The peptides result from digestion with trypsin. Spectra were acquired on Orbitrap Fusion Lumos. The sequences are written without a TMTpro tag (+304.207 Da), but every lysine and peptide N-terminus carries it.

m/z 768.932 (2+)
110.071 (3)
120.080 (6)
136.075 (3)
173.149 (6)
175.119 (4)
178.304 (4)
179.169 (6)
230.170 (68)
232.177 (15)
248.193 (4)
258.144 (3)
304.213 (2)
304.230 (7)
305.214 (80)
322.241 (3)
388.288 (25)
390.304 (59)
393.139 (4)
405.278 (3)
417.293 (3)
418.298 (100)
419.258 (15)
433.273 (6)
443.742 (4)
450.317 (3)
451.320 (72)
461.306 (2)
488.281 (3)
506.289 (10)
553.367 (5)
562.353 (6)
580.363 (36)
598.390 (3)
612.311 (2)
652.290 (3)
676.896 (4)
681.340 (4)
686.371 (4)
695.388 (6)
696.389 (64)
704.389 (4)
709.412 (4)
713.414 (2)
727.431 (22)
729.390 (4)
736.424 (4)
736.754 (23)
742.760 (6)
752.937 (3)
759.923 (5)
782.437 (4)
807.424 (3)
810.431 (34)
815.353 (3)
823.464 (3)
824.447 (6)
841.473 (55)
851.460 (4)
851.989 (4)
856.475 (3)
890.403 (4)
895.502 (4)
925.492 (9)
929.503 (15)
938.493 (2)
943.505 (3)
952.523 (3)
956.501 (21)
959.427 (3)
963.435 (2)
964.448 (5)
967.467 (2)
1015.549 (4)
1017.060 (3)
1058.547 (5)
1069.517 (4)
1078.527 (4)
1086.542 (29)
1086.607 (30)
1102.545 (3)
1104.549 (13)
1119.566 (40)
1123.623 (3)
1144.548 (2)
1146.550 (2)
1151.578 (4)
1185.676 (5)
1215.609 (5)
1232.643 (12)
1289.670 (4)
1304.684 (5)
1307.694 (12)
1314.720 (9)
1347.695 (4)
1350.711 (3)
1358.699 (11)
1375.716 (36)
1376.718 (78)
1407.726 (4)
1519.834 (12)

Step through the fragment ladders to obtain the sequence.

The precursor appears at m/z 768.932 with charge 2+; its neutral mass is 1535.849 Da.

Start at 19.018 (water plus a proton) and follow the y series from the C-terminus:
y1 451.320: +432.302 = K(+304.21)
y2 580.363: +129.043 = E
y3 727.431: +147.068 = F
y4 841.473: +114.042 = N
y5 956.501: +115.028 = D
y6 1119.566: +163.065 = Y
Difference between MH+ and the last y ion: 417.29 = L/I with the terminal +304.21

Reading the b ions from the N-terminus, with a proton (1.007) as the start:
b1 418.298: +417.291 = L/I with the terminal +304.21
b3 696.389: +278.091 = possibly D + Y, or F + M, or M + M(+15.99)
b4 810.431: +114.042 = N
b6 1086.542: +276.111 = possibly E + F
From the last b ion to the whole peptide (MH+, less water): 432.30 = K(+304.21)

The matching sequence is IYDNFEK, which has a calculated mass of 1535.848 Da. The masses do not tell L from I, so that choice is not read from the ladders.

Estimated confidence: almost certain
Assigned peaks:
* 120.080 = immonium F
* 136.075 = immonium Y
* 305.214 = tag ion
* 390.304 = a1
* 393.139 = int YDN
* 418.298 = b1
* 451.320 = y1
* 553.367 = a2
* 562.353 = y2-H2O
* 580.363 = y2
* 696.389 = b3
* 727.431 = y3
* 759.923 = precursor-H2O++
* 782.437 = a4
* 810.431 = b4
* 823.464 = y4-H2O
* 824.447 = y4-NH3
* 841.473 = y4
* 938.493 = y5-H2O
* 956.501 = y5
* 1058.547 = a6
* 1069.517 = b6-NH3
* 1086.542 = b6
* 1102.545 = y6-NH3
* 1119.566 = y6